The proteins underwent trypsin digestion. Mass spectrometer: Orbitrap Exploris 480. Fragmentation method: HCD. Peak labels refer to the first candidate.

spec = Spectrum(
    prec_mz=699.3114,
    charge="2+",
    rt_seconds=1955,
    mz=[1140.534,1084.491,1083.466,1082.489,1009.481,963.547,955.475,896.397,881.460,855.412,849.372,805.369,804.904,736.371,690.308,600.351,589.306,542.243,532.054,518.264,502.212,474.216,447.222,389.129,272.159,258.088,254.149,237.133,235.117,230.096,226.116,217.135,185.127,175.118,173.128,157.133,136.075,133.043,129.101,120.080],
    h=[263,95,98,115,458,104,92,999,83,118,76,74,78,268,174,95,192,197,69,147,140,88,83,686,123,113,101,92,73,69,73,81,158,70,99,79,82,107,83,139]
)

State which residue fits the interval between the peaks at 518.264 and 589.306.
Difference 71.042, in line with alanine (A) (residue mass 71.037).

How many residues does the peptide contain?
It has 13 residues.

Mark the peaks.
120.080: imm. F, 133.043: a1, 175.118: y1, 230.096: a2, 258.088: b2, 389.129: b3, 447.222: y5, 474.216: a4, 502.212: b4, 518.264: y6, 589.306: y7, 690.308: precursor-H2O²⁺, 736.371: y8, 896.397: y9, 1009.481: y10, 1140.534: y11

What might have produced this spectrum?
C(+57.02)PMIC(+57.02)FAASGGAR, high

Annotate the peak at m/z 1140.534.
m/z 1140.534 corresponds to y11, i.e. the last 11 residues (MICFAASGGAR), charge 1+.